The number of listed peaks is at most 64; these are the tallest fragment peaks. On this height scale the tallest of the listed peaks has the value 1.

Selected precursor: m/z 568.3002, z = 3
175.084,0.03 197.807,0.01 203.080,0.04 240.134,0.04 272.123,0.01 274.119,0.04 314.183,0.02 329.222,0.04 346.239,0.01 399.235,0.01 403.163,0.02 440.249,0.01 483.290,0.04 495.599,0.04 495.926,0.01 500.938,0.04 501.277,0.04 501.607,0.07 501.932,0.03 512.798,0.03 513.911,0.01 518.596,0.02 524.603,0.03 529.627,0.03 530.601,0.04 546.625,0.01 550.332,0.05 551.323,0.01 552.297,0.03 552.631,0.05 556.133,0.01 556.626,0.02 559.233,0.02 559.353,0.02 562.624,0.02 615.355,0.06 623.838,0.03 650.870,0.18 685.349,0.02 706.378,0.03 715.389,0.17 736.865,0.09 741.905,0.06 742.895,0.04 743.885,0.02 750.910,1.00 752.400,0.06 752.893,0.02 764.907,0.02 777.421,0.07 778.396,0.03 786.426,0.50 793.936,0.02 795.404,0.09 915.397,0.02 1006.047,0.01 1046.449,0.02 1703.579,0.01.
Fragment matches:
* 329.222 = y6++
* 615.355 = y11++
* 650.870 = y12++ +A
* 715.389 = y13++ +E
* 750.910 = y14++ +A
* 500.938 = y14+++
* 786.426 = y15++ +A
* 274.119 = b3+ +MAA
* 403.163 = b4+ +E
* 1046.449 = b10+
* 736.865 = b14++
* 706.378 = y13-H2O++
* 741.905 = y14-H2O++
* 777.421 = y15-H2O++
* 562.624 = precursor-NH3+++
* 272.123 = AAE internal
* 501.277 = y14+++ M+1
* 501.607 = y14+++ M+2
Assignment: MAAEAEASREARAKVI (strong)
Precursor mass error: -2.6 ppm | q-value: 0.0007 | From protein: Stomatin (STOM, P27105) | Location: 207-222 | Observed mass: 1701.879 Da

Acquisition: Species of origin: Homo sapiens. Experimental condition: material: peripheral blood mononuclear cells; clinical group: acute myeloid leukemia; extract: HLA-bound peptides (immunoprecipitation). Proteolytic digestion was not part of the sample preparation. How were the ions fragmented? By CID.